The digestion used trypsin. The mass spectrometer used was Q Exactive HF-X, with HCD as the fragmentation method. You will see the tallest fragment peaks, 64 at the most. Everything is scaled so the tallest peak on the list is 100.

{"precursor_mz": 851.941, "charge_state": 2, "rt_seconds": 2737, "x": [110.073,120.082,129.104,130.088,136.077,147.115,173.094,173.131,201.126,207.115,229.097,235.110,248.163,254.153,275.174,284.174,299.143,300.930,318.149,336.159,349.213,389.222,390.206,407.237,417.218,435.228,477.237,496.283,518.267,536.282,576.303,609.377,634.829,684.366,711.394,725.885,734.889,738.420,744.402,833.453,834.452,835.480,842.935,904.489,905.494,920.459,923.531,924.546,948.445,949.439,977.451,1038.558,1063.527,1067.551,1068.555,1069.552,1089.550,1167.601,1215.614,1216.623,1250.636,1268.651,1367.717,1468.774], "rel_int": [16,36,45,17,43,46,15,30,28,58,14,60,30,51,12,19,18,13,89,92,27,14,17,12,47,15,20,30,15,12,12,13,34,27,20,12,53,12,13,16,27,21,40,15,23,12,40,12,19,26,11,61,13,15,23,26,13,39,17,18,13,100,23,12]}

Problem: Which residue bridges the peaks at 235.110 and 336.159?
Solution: Measured gap 101.049 versus residue mass 101.048: a match to threonine (T).

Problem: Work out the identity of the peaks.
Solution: [(147.12, "y1+ +K"), (248.16, "y2+ +T"), (349.21, "y3+ +T"), (496.28, "y4+ +F"), (923.53, "y8+"), (1038.56, "y9+ +N[Deamidated]"), (1167.60, "y10+ +E"), (1268.65, "y11+ +T"), (634.83, "y11++"), (1367.72, "y12+ +V"), (684.37, "y12++"), (1468.77, "y13+ +T"), (734.89, "y13++"), (235.11, "b2+ +SF"), (336.16, "b3+ +T"), (435.23, "b4+ +V"), (536.28, "b5+ +T"), (129.10, "y1-H2O+"), (130.09, "y1-NH3+"), (1250.64, "y11-H2O+"), (725.89, "y13-H2O++"), (318.15, "b3-H2O+"), (417.22, "b4-H2O+"), (518.27, "b5-H2O+"), (948.45, "b9-NH3+"), (207.12, "a2+"), (407.24, "a4+"), (842.94, "parent-H2O++"), (173.13, "int. TV-CO"), (201.13, "int. TV"), (390.21, "int. EIF"), (120.08, "imm(F)")]

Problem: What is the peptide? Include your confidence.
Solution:
1. SFTVTEN[Deamidated]GKEIFTTK [0.99]

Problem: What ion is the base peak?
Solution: The peak at m/z 1268.651 is the ion y11+, which here means the last 11 residues (TENGKEIFTTK), charge 1+.